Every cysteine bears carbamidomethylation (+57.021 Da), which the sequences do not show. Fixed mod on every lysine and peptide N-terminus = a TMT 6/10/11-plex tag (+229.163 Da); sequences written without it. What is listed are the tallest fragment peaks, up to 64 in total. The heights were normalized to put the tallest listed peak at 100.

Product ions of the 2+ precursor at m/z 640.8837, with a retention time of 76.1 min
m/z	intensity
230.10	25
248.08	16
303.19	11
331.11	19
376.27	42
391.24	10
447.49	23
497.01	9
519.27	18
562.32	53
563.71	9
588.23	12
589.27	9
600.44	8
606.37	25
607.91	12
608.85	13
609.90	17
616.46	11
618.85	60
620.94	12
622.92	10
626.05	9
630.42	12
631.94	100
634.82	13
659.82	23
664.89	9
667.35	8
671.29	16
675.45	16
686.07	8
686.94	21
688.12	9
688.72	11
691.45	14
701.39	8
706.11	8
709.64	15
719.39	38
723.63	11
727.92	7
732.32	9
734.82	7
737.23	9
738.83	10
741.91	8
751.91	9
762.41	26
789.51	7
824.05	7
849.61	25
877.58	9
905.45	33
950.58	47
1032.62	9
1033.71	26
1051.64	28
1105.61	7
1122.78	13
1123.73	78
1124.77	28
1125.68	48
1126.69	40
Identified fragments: a1 (303.19) | b1 (331.11) | y1 (376.27) | b3 (519.27) | y2 (562.32) | b4-H2O (588.23) | b4 (606.37) | prec-H2O++ (631.94) | y3 (675.45) | b5-H2O (701.39) | b5 (719.39) | y4 (762.41) | y5 (849.61) | b6 (905.45) | y6 (950.58)
Possible sequences: {"TTSSLWK": 0.99}
PTMs: only the fixed ones
Elemental formula: C53[13C]8H99N11[15N]2O16
Precursor mass error: -1.0 ppm
Share of listed intensity explained: 37%
Measured neutral mass: 1279.753 Da

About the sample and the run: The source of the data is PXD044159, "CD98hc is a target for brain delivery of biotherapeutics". The sample was sourced from Homo sapiens. Protease for the digest: trypsin. Instrument: Orbitrap Fusion (fragmentation by CID). Fragment masses are of low resolution, good to about 0.5 m/z.